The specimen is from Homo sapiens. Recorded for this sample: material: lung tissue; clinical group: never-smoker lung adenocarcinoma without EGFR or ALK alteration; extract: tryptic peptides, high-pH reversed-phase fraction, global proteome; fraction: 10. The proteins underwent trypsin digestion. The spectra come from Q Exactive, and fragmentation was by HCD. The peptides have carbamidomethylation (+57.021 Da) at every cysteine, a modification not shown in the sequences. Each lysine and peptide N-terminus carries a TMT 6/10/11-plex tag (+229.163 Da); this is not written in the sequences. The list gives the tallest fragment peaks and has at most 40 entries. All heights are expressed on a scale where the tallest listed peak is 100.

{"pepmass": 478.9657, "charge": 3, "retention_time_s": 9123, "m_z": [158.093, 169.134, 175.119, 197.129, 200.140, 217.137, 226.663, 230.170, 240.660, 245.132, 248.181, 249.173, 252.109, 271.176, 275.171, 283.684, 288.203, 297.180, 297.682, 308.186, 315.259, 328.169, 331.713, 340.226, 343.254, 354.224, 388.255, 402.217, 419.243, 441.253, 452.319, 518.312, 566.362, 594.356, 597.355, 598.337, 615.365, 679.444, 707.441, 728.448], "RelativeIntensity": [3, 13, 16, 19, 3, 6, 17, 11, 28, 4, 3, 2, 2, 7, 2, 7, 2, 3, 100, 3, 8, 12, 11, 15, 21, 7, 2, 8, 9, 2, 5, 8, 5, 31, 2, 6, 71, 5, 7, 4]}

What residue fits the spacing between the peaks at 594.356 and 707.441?
Peak-to-peak difference 113.085; matches leucine or isoleucine (L/I), residue mass 113.084.

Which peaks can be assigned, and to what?
297.68	b3^2
615.37	y5
594.36	b3
240.66	b2^2
343.25	b1
197.13	int(PV)
175.12	y1
169.13	int(PV-CO)
328.17	int(PVM)
230.17	intact tag
419.24	y3
518.31	y4
402.22	y3-NH3
315.26	a1
354.22	b4^2
271.18	y2-NH3
707.44	b4
217.14	int(ML-CO)
598.34	y5-NH3
452.32	a2
566.36	a3
679.44	a4
728.45	y6
245.13	int(ML)
158.09	y1-NH3
308.19	y5^2
441.25	int(IPVM)
288.20	y2
252.11	int(HN)

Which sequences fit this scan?
IHNLIPVMLR (confidence 99%)

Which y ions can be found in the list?
y1, y2, y3, y4, y5 and y6.

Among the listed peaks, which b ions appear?
b1, b2, b3 and b4.

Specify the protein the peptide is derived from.
Atypical kinase COQ8A, mitochondrial (COQ8A, Q8NI60), residues 587 to 596.

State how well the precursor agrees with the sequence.
Calculated m/z: 478.9654; error: +0.6 ppm.